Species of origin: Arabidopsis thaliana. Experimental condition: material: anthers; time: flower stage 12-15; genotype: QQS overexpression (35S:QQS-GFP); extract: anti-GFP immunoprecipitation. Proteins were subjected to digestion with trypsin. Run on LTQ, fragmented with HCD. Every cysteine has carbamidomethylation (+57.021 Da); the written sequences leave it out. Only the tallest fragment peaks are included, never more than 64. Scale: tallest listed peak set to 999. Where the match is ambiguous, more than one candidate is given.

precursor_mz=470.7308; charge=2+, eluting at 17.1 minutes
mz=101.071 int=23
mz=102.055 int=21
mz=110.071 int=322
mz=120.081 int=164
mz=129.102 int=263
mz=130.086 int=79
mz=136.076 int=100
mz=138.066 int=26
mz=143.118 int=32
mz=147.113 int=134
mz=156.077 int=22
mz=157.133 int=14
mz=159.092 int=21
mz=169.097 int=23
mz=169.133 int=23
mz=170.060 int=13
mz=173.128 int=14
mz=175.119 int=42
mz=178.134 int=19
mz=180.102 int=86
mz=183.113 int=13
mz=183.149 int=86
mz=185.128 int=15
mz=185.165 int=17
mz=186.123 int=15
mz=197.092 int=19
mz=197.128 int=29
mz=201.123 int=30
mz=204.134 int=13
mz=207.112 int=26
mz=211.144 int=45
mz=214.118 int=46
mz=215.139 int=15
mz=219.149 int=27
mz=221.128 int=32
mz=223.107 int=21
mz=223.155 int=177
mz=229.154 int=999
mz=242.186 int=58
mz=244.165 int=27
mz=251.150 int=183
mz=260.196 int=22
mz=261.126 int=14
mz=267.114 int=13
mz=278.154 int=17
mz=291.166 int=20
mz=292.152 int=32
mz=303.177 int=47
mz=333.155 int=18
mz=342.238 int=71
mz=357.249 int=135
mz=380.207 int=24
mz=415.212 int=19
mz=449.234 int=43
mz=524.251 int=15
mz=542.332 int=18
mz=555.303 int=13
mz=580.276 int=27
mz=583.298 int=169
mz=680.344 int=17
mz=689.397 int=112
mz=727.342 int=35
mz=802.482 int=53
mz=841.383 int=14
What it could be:
#1 VNFMGTSGK (90%)
Modifications: none
Chemical formula: C40H65N11O13S
Calculated mass: 939.4484 Da
Precursor mass error: -1.4 ppm
Bonds covered: 7 of 8
Species: Arabidopsis thaliana
Identified fragments: 147.113 [y1], 204.134 [y2], 291.166 [y3], 449.234 [y5], 580.276 [y6], 727.342 [y7], 841.383 [y8], 214.118 [b2], 129.102 [y1-18], 130.086 [y1-17], 197.092 [b2-17], 186.123 [a2], 120.081 [imm(F)]
Another precursor seems to contribute: HLFGQPIK, charge 2, m/z 470.27; its peaks: 251.150 [b2], 260.196 [y2], 357.249 [y3], 542.332 [y5], 583.298 [b5], 689.397 [y6], 802.482 [y7]